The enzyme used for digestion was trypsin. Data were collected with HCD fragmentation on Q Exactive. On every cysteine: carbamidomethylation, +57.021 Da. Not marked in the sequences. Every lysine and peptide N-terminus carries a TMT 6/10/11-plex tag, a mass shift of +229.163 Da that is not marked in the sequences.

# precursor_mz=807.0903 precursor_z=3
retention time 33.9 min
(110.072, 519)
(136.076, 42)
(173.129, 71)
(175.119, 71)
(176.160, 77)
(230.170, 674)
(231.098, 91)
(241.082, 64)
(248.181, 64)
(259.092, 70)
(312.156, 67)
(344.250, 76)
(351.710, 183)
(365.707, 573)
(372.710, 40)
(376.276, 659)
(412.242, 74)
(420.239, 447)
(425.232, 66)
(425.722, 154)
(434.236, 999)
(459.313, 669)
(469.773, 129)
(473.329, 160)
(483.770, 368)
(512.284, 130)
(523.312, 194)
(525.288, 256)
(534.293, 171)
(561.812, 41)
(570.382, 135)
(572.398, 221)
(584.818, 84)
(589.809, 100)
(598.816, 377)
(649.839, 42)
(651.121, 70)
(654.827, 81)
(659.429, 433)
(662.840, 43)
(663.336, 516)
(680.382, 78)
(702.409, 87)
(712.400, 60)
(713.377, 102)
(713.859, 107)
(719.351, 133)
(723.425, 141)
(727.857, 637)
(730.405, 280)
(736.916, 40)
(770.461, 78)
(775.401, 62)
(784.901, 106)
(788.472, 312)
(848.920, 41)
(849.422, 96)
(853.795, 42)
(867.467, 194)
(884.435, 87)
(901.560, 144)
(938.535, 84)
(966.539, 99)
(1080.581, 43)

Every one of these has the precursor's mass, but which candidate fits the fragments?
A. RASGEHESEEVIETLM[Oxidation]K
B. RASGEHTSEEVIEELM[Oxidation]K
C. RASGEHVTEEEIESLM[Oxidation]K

(C)

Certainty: firm, 99%
Fragment matches: 434.236 [b6++] | 230.170 [intact tag] | 459.313 [y2-CH4SO] | 376.276 [y1] | 727.857 [b11++] | 365.707 [b5++] | 110.072 [immonium H] | 663.336 [b10++] | 659.429 [y4-CH4SO] | 598.816 [b9++] | 483.770 [b7++] | 788.472 [y5-CH4SO] | 730.405 [b5] | 525.288 [b8-H2O++] | 572.398 [y3-CH4SO] | 523.312 [y2] | 867.467 [b6] | 534.293 [b8++] | 425.722 [b6-NH3++] | 901.560 [y6-CH4SO] | 723.425 [y4] | 719.351 [b11-NH3++] | 713.377 [b5-NH3] | 589.809 [b9-H2O++] | 966.539 [b7] | 231.098 [int. TE] | 702.409 [a5] | 938.535 [a7] | 654.827 [b10-NH3++] | 259.092 [int. EE] | 425.232 [b6-H2O++] | 241.082 [int. EE-H2O] | 775.401 [b12-H2O++] | 712.400 [b5-H2O] | 848.920 [b13++]